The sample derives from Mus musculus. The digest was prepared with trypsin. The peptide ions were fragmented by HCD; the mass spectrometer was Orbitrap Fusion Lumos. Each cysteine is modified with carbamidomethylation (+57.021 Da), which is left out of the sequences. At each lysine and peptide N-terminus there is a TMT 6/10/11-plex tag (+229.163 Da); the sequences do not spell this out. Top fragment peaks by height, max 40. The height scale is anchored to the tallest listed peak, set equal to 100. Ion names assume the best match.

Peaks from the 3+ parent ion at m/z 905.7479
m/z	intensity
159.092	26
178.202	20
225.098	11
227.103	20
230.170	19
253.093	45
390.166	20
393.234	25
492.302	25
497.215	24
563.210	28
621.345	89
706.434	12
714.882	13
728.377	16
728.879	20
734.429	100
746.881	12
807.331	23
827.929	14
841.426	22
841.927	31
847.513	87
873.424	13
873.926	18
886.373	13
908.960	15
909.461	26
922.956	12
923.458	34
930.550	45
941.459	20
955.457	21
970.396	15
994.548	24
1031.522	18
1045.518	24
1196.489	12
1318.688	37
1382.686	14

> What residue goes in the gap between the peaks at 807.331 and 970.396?
It works out to 163.065, which fits tyrosine (Y) (residue mass 163.063).

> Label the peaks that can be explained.
Imm-W 159.092, internal DH-CO 225.098, internal PE 227.103, whole tag 230.170, internal DH 253.093, internal PEY 390.166, b1 393.234, b2 492.302, internal PFHD 497.215, y4 563.210, b3 621.345, a4 706.434, b4 734.429, y6 807.331, b5 847.513, b12++ 873.424, b12++ M+1 873.926, b6-CH4SO 930.550, y7 970.396, b6 994.548, y9 1196.489, b9-CH4SO 1318.688, b9 1382.686

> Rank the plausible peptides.
YVELLM[+15.9949]WSDHPEYPFHDEY (confidence 99%)

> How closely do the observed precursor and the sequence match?
The error is +0.6 ppm, given a calculated m/z of 905.7473.